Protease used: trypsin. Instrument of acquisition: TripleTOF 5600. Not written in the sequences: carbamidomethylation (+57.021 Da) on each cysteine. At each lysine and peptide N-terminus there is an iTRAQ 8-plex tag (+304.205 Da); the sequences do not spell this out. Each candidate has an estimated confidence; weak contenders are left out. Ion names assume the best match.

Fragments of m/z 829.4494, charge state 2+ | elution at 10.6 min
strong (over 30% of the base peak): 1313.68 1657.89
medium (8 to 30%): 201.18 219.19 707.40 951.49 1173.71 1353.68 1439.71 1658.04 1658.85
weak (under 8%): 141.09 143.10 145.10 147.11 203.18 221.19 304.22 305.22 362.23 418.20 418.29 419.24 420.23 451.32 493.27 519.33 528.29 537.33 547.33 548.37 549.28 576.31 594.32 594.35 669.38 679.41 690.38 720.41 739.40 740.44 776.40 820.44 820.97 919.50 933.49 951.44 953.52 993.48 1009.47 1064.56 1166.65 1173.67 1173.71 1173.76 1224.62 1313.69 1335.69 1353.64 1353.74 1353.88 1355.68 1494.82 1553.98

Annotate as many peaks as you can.
451.32 -> y1 | 739.40 -> y3 | 951.49 -> y5 | 1064.56 -> y6 | 362.23 -> b1 | 493.27 -> b2 | 594.32 -> b3 | 707.40 -> b4 | 919.50 -> b6 | 933.49 -> y5-H2O | 576.31 -> b3-H2O | 679.41 -> a4 | 820.44 -> parent-H2O 2+ | 1657.89 -> parent

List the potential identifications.
GMTIPDCQK, 99%

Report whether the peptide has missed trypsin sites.
No missed sites.

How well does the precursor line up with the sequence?
Error +3.2 ppm vs. calculated m/z 829.4467.

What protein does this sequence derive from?
Citrate synthase (Ahy_B08g090967, A0A444Y174), residues 102 to 110; the same sequence is also encoded elsewhere (other genes: 1).

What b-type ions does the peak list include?
b1, b2, b3, b4 and b6.